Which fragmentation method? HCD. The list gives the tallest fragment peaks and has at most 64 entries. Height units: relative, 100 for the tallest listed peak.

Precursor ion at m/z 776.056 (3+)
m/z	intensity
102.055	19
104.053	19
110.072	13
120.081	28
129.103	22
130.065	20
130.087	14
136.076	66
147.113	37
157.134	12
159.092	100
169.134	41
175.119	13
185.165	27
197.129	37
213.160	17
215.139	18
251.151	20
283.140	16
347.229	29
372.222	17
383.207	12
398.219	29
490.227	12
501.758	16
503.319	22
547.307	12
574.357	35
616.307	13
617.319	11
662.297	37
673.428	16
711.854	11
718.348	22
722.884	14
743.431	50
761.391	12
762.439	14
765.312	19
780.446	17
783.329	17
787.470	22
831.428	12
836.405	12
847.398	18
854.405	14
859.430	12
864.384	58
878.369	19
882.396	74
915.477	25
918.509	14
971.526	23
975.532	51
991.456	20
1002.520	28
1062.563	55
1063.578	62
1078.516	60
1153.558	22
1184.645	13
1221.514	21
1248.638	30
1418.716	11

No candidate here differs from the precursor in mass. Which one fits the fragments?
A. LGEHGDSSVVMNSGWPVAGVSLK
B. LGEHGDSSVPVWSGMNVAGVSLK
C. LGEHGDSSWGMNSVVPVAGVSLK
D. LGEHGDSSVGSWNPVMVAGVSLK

LGEHGDSSVPVWSGMNVAGVSLK (B). Totals of matched b and y ions: 9 for A, 15 for B, 7 for C and 9 for D.

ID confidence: confident
Assigned peaks: immonium E 102.06, immonium M 104.05, immonium H 110.07, y1-H2O 129.10, y1-NH3 130.09, y1 147.11, immonium W 159.09, int VP-CO 169.13, int VP 197.13, y4-NH3++ 215.14, y3 347.23, int PVW 383.21, b10++ 490.23, y5 503.32, y6 574.36, y12-NH3++ 616.31, y7 673.43, y14++ 722.88, b8-H2O 765.31, b8 783.33, y8 787.47, a9 854.41, b9-H2O 864.38, b9 882.40, y9 918.51, y10 975.53, y11 1062.56, b11 1078.52, y12 1248.64